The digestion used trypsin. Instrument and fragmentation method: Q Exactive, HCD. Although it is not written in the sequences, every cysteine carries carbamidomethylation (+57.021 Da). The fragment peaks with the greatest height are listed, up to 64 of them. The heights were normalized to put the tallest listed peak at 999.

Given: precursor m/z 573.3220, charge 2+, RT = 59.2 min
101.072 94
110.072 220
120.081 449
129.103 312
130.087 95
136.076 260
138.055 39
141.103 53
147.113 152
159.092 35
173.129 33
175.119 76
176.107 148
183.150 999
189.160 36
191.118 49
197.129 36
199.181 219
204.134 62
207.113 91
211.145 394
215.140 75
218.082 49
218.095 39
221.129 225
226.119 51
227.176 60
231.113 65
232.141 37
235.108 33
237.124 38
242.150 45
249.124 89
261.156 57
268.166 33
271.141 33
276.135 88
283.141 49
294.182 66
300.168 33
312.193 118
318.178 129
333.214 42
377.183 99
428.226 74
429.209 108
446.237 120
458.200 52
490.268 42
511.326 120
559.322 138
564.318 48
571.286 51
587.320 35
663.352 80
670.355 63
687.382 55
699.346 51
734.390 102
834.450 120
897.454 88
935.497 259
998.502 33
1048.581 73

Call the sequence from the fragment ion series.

Precursor neutral mass is 1144.629 Da (m/z 573.3220, charge state 2+).

Here is the y series, read from the C-terminus and starting from water plus a proton (19.018):
y1 147.113: +128.095 = K
y2 261.156: +114.043 = N
y3 318.178: +57.022 = G
y4 446.237: +128.059 = Q
y5 559.322: +113.085 = L/I
y6 687.382: +128.060 = Q
y7 834.450: +147.068 = F
y8 935.497: +101.047 = T
y9 1048.581: +113.084 = L/I
Step from the last y ion to MH+: 97.06 = P

The b series is read from the N-terminus and starts from a proton (1.007):
b2 211.145: +210.138 = a gap that could be L/I + P
b3 312.193: +101.048 = T
b5 587.320: +275.127 = a gap that could be F + Q, or K + M(+15.99)

The match is PLTFQIQGNK (calculated mass 1144.624 Da). The masses do not tell L from I, so that choice is not read from the ladders.

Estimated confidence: almost certain
Matched peaks: 101.072 imm(Q), 120.081 imm(F), 129.103 y1-H2O, 130.087 y1-NH3, 147.113 y1, 183.150 a2, 197.129 internal-LT-H2O, 211.145 b2, 215.140 internal-LT, 221.129 internal-TF-CO, 231.113 internal-TF-H2O, 242.150 internal-QI, 249.124 internal-TF, 261.156 y2, 276.135 internal-FQ, 294.182 b3-H2O, 300.168 y3-H2O, 312.193 b3, 318.178 y3, 377.183 internal-TFQ, 428.226 y4-H2O, 429.209 y4-NH3, 446.237 y4, 490.268 internal-LTFQ, 559.322 y5, 564.318 prec-H2O++, 587.320 b5, 670.355 y6-NH3, 687.382 y6, 834.450 y7, 935.497 y8, 1048.581 y9